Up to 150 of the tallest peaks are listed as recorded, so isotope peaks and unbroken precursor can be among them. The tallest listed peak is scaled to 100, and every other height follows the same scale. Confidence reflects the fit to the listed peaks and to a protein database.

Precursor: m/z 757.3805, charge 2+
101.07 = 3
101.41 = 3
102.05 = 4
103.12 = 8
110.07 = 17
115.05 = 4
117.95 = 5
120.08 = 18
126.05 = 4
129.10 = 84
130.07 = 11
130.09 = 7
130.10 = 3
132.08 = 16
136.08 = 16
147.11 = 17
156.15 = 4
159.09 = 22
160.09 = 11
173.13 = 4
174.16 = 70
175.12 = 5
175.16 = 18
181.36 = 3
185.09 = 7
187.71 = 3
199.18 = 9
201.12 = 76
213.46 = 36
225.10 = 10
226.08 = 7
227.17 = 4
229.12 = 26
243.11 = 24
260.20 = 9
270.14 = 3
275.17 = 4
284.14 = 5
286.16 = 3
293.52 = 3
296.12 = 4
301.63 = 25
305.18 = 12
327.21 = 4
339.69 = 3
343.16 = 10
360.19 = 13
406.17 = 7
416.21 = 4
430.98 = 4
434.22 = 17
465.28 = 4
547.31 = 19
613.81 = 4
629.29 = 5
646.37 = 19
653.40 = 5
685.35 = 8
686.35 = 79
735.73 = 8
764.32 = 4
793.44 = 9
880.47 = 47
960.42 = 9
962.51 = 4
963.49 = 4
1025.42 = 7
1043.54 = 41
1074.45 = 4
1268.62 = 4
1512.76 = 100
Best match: DINQYSFVLEGTK
Assignment confidence: 99%
Precursor error: +0.3 ppm; Residues the ladder does not order: D1-I2, G11-T12
Fragment matches:
mz,ion
147.11,y1
305.18,y3
434.22,y4
547.31,y5
646.37,y6
793.44,y7
880.47,y8
1043.54,y9
229.12,b2
343.16,b3
129.10,y1-H2O
130.09,y1-NH3
416.21,y4-H2O
1268.62,y11-NH3
201.12,a2
406.17,int. NQY
101.07,imm Q
102.05,imm E
120.08,imm F
136.08,imm Y
130.10,y1-H2O isotope

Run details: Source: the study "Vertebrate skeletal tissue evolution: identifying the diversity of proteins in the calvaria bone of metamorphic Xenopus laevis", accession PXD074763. Organism(s): Xenopus laevis. Cleavage enzyme: trypsin. MS/MS acquired on Q Exactive HF-X. The software merged each recognised isotope cluster into one peak at charge 1.